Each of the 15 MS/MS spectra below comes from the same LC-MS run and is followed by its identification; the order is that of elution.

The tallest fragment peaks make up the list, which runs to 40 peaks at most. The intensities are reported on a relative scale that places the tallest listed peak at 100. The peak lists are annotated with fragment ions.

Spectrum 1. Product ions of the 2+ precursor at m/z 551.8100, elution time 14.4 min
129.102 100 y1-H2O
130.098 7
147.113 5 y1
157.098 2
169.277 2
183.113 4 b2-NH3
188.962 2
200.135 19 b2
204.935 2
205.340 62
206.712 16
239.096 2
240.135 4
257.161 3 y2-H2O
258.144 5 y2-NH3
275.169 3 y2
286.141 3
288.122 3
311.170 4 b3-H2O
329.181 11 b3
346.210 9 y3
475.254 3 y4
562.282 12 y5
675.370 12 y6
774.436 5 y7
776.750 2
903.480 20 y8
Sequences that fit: {"AKEVLSEAQK": "99%"}
Precursor error: +2.2 ppm
Species: Pyrococcus furiosus
Neutral mass: 1101.605 Da
Order taken from the database: A1-K2

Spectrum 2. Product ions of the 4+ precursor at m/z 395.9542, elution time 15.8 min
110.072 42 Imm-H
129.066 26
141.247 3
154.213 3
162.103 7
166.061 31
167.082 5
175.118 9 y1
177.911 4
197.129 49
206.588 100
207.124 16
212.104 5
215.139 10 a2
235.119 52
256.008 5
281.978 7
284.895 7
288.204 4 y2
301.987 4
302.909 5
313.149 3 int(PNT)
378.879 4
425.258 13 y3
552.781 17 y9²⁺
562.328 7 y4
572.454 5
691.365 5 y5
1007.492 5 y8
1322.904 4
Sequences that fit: {"EIPHPNTTEHHIR": "99%"}
Precursor error: +1.4 ppm
Species: Pyrococcus furiosus
Neutral mass: 1579.788 Da
Order taken from the database: E1-H4, N6-T8

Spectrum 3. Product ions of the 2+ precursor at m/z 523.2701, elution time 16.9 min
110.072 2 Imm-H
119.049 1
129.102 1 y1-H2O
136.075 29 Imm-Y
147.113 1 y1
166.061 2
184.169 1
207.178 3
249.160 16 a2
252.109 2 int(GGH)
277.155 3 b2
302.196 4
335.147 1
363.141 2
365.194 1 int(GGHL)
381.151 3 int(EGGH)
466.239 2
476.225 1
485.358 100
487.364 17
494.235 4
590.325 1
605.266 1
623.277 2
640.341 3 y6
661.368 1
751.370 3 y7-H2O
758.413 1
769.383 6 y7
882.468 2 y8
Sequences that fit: {"YLEGGHLEK": "99%"}
Precursor error: +1.6 ppm
Species: Pyrococcus furiosus
Neutral mass: 1044.526 Da
Order taken from the database: G4-E8

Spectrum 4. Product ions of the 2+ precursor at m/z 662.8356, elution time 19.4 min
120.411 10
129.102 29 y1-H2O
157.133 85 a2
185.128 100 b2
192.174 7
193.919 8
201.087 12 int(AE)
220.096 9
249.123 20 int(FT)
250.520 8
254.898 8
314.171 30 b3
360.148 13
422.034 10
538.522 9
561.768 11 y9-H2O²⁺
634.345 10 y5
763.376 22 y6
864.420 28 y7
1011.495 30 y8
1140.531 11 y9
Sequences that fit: {"LAEFTEETKEK": "99%"}
Precursor error: +0.6 ppm
Species: Pyrococcus furiosus
Neutral mass: 1323.657 Da
Order taken from the database: L1-A2, E7-K11

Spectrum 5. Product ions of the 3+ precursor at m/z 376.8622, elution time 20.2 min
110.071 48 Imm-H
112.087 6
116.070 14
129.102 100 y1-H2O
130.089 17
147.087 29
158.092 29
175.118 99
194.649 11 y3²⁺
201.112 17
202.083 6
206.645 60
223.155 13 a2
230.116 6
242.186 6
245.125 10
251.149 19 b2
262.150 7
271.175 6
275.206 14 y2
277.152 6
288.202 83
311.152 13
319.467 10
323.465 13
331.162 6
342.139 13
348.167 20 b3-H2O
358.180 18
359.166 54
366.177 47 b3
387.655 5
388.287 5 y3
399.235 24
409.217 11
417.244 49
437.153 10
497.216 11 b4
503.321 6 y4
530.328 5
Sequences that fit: {"HLDMEDLKK": "99%"}
Precursor error: +0.2 ppm
Species: Pyrococcus furiosus
Neutral mass: 1127.565 Da
Order taken from the database: H1-L2

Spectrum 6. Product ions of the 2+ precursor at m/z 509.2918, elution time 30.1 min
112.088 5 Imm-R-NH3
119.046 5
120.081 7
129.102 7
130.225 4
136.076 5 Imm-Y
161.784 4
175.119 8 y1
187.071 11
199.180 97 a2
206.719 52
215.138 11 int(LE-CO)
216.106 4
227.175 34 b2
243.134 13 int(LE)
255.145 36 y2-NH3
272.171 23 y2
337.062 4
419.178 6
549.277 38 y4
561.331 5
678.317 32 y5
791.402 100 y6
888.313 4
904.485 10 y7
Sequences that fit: {"IILEYNPR": "99%"}
Precursor error: +3.5 ppm
Species: Pyrococcus furiosus
Neutral mass: 1016.569 Da
Order taken from the database: Y5-N6

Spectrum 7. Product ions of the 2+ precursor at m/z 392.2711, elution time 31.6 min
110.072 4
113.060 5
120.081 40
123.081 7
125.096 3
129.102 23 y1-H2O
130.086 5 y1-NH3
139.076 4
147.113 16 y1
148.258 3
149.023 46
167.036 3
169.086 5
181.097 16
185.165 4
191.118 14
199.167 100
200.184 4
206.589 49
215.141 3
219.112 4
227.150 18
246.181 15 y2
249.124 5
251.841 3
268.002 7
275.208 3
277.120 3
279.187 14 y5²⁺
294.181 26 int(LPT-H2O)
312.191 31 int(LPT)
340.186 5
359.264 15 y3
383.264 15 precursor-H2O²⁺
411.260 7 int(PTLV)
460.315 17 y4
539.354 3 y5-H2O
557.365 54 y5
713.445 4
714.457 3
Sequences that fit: {"ILPTLVK": "99%"}
Precursor error: +1.4 ppm
Species: Pyrococcus furiosus
Neutral mass: 782.528 Da
Order taken from the database: none

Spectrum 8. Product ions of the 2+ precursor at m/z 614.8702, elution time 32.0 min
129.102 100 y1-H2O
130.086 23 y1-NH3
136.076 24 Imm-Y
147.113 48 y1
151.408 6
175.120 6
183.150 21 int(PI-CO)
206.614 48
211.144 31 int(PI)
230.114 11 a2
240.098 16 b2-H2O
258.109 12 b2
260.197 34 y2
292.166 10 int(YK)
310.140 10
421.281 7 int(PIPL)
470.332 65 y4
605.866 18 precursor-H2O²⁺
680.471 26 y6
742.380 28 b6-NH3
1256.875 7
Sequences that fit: {"QEYKPIPLLK": "99%"}
Precursor error: +2.6 ppm
Species: Pyrococcus furiosus
Neutral mass: 1227.726 Da
Order taken from the database: Q1-E2, Y3-K4, P5-I6, P7-L8

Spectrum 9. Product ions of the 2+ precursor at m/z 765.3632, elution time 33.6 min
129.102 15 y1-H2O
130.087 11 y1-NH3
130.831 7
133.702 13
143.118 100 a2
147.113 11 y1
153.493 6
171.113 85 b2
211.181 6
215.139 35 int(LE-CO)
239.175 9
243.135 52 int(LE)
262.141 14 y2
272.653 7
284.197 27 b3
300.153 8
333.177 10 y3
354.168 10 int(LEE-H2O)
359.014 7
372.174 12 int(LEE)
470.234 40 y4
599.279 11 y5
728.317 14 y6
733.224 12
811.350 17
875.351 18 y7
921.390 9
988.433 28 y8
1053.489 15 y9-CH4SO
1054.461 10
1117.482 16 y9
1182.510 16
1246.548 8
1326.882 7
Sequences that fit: {"GILEEIM(ox)EEHADK": "99%"}
Precursor error: +2.6 ppm
Species: Pyrococcus furiosus
Neutral mass: 1528.712 Da
Order taken from the database: G1-I2

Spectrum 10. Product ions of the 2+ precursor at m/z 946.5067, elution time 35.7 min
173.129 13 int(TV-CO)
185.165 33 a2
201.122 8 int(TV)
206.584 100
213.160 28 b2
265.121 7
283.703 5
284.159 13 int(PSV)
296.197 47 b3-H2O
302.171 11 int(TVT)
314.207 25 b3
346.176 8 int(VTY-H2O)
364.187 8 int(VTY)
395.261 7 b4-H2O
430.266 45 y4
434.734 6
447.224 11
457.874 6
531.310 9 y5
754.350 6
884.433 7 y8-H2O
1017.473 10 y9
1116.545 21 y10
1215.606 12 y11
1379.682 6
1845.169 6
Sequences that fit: {"VITVTYVVDEQNTPSVK": "90%"}
Precursor error: +2.6 ppm
Species: Pyrococcus furiosus
Neutral mass: 1890.999 Da
Order taken from the database: V1-I2, V4-Y6, D9-N12, P14-K17

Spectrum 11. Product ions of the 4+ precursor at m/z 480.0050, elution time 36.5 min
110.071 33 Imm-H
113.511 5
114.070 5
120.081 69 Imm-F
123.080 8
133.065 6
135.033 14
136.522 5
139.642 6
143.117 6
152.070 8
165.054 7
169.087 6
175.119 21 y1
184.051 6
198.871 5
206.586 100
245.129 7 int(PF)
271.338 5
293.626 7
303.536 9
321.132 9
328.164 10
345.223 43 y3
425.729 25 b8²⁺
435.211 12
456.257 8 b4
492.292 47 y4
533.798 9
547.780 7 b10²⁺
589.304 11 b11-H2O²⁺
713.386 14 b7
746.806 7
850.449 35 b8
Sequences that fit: {"ARLDVSAHPFTTEFGIR": "90%"}
Precursor error: +0.2 ppm
Species: Pyrococcus furiosus
Neutral mass: 1915.991 Da
Order taken from the database: A1-D4, V5-A7, P9-F10, T11-E13, G15-I16

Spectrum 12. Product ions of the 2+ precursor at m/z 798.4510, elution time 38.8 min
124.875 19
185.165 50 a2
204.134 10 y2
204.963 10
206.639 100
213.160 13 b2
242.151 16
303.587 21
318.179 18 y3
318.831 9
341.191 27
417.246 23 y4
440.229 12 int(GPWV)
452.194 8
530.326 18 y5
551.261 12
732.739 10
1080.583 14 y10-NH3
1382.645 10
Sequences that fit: {"VLQSAQGPWVIVNGK": "90%"}
Precursor error: +2.7 ppm
Species: Pyrococcus furiosus
Neutral mass: 1594.887 Da
Order taken from the database: V1-L2, Q3-V10, G14-K15

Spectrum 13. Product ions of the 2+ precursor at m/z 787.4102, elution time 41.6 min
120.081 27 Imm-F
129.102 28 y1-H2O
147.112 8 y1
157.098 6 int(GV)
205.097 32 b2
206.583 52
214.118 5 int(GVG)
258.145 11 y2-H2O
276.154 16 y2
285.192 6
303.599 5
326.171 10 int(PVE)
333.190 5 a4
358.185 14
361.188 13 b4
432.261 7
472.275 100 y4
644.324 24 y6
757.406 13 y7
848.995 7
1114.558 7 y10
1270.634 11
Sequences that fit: {"FGVGVDEIIGDPVEK": "99%"}
Precursor error: +1.5 ppm
Species: Pyrococcus furiosus
Neutral mass: 1572.806 Da
Order taken from the database: F1-G2, V3-G4, D6-I8, G10-D11, P12-V13

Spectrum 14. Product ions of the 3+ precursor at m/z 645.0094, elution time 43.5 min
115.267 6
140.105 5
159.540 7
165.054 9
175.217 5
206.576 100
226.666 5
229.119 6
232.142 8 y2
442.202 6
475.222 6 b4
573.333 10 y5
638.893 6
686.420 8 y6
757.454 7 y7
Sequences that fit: {"VDIM(ox)ITSGSQQALDLIGR": "90%"}
Precursor error: +4.0 ppm
Species: Pyrococcus furiosus
Neutral mass: 1932.006 Da
Order taken from the database: V1-M4, I5-Q11, D14-I16, G17-R18

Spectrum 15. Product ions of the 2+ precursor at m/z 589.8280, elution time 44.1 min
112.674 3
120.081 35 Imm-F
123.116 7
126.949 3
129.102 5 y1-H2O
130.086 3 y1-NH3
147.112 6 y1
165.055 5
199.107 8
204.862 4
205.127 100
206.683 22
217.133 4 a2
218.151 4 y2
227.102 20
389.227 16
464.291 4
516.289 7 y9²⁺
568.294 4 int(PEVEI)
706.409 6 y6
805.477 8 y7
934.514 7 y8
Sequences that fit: {"FPEVEIFVAK": "99%"}
Precursor error: +2.7 ppm
Species: Pyrococcus furiosus
Neutral mass: 1177.641 Da
Order taken from the database: E5-V8

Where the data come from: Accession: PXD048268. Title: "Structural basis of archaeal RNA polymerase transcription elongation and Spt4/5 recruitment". Origin (species): Pyrococcus furiosus. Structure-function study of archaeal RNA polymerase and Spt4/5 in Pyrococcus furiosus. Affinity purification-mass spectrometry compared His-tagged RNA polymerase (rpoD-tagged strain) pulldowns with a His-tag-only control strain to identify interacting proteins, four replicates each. The sample: strain: HisOnly; material: His-tag affinity eluate from cell lysate; genotype: plasmid expressing 6xHis-tag only; treatment: pulldown bait: His-tag only (control); time: 12 hours growth; medium: half-strength SME with yeast extract, peptone, pyruvate; setting: 95 °C, anaerobic. The sample was digested using trypsin. Note that the instrument was Q Exactive HF.